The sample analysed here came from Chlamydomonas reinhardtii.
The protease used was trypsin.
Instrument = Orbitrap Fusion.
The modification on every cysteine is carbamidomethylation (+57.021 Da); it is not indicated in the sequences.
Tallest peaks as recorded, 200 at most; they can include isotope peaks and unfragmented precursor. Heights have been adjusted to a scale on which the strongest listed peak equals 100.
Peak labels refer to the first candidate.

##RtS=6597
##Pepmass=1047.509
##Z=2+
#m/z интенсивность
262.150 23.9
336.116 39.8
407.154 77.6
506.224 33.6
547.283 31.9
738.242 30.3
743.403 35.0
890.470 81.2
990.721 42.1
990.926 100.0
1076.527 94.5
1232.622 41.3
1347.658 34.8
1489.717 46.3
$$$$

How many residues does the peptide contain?
Length: 21 residues.

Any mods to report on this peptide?
No.

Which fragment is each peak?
[(262.150, "y2"), (336.116, "b3"), (407.154, "b4"), (506.224, "b5"), (547.283, "y5"), (743.403, "y7"), (890.470, "y8"), (1076.527, "y10"), (1232.622, "y12"), (1347.658, "y13"), (1489.717, "y15")]

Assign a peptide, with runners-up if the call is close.
1. DGYAVVAADGVGEFPVVGESR 99%

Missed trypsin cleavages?
Count: 0.

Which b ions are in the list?
b3, b4 and b5.

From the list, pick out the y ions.
y2, y5, y7, y8, y10, y12, y13 and y15.

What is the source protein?
Molybdopterin biosynthesis protein CNX1 (CHLRE_10g451400v5, A0A2K3DB71), residues 59 to 79; the same sequence is also encoded elsewhere (other genes: 1).